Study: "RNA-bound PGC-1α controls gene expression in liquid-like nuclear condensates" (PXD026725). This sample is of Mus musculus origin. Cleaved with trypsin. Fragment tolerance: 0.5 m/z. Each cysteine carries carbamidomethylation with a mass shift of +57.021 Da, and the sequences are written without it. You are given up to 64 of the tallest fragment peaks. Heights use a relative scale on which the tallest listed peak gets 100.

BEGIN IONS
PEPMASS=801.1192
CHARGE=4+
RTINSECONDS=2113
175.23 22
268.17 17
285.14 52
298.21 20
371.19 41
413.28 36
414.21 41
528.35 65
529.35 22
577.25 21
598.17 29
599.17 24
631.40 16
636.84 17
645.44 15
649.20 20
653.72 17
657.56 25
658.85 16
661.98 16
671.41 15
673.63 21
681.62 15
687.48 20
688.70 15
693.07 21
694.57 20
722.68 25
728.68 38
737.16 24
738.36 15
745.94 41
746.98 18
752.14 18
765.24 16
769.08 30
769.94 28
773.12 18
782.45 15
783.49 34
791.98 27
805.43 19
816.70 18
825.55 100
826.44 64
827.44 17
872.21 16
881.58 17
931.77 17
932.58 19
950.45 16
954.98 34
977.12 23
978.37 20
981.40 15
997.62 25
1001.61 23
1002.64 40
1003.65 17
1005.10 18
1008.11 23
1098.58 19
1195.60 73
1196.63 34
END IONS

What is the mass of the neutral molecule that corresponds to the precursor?
(m/z − 1.00728) × 4 = 3200.448 Da.

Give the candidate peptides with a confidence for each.
FHEYLDGDKQEGACQEVPTGDPAEPGAKR
Conf.: almost certain

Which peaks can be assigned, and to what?
* 175.23 = y1
* 285.14 = b2
* 413.28 = y4-H2O or y8++
* 414.21 = b3
* 528.35 = y5
* 529.35 = y5 isotope
* 577.25 = b4
* 636.84 = b16+++
* 657.56 = y6
* 728.68 = y7
* 745.94 = b13++
* 805.43 = b6
* 825.55 = y8
* 826.44 = y8 isotope
* 997.62 = y10
* 1098.58 = y11
* 1195.60 = y12
* 1196.63 = y12 isotope

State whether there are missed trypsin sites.
2; cleavage was missed after K9 and K28.

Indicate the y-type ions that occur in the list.
y1, y5, y6, y7, y8, y10, y11 and y12.

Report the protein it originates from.
tRNA-dihydrouridine(47) synthase [NAD(P)(+)]-like (Dus3l, Q91XI1), residues 37 to 65.

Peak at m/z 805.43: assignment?
The ion b6 accounts for m/z 805.43: the first 6 residues (FHEYLD), charge 1+.